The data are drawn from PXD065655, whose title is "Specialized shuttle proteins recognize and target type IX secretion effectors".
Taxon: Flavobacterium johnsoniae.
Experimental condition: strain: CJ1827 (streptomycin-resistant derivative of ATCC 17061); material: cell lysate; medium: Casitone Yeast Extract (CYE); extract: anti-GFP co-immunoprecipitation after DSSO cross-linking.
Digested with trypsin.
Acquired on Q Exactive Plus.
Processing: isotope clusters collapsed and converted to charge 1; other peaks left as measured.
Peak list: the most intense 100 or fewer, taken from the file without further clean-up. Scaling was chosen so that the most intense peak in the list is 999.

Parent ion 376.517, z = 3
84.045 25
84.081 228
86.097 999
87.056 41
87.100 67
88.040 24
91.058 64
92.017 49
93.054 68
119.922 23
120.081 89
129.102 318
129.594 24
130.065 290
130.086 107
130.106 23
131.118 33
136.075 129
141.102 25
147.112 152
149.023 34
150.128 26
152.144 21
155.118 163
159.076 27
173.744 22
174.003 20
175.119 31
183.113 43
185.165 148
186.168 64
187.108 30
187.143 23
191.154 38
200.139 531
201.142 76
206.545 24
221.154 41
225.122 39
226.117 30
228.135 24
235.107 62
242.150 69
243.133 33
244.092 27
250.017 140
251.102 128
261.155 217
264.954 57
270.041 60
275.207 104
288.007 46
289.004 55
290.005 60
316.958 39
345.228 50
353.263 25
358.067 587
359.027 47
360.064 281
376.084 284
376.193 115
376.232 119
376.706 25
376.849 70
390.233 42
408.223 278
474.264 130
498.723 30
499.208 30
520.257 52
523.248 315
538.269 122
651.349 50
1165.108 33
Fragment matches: no ion series assigned
Hits: no peptide assigned
Observed mass: 1126.529 Da